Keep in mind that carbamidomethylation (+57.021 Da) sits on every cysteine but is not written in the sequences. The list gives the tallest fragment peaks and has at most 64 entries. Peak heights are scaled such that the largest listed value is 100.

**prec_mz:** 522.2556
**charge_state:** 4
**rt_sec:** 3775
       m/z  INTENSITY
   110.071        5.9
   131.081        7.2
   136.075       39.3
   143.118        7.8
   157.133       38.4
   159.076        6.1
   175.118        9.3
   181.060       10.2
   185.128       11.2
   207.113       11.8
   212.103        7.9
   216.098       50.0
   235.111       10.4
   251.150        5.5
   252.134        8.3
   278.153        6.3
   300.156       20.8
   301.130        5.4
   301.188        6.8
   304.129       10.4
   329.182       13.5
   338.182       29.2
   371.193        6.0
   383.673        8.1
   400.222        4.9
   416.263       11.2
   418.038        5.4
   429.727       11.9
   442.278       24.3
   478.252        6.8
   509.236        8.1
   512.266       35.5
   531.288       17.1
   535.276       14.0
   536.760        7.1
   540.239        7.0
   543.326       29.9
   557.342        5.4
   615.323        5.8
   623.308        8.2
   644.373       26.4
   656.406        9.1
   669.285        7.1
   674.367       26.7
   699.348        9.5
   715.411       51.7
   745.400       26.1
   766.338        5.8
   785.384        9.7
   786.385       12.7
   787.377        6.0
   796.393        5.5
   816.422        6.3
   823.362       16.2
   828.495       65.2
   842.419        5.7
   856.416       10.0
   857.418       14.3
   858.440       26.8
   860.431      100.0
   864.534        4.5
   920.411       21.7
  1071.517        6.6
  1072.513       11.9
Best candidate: IHLHELDPNPPGPESDYR
Confidence: 99%
Mods: none
Elemental formula: C92H136N26O30
Precursor mass error: +0.8 ppm
Explained intensity: 23%
Bonds covered: 11 of 17
Source protein: ESX-1 secretion system protein EccCb1 (eccCb1, P9WNB1)
Species: Mycobacterium tuberculosis
Measured neutral mass: 2084.993 Da
Peak assignments: imm(H) 110.071; imm(Y) 136.075; y1 175.118; b2 251.150; int. PPG 252.134; y2 338.182; y6(2+) 383.673; b7(2+) 429.727; b8(2+) 478.252; y9(2+) 509.236; b9(2+) 535.276; y4 540.239; y5 669.285; y6 766.338; y7 823.362; b7 858.440; y8 920.411
Another precursor seems to contribute: AIDAMTPIGR, charge 2, m/z 522.78; its peaks: b2 185.128; b3 300.156; b4 371.193; y4 442.278; y5 543.326; y6 674.367; y7 745.400; y8 860.431

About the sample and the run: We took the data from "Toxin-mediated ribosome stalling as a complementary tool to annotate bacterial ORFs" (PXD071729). The sample is from Mycobacterium tuberculosis H37Rv. The enzyme used for digestion was trypsin. Note that the instrument was Orbitrap Eclipse.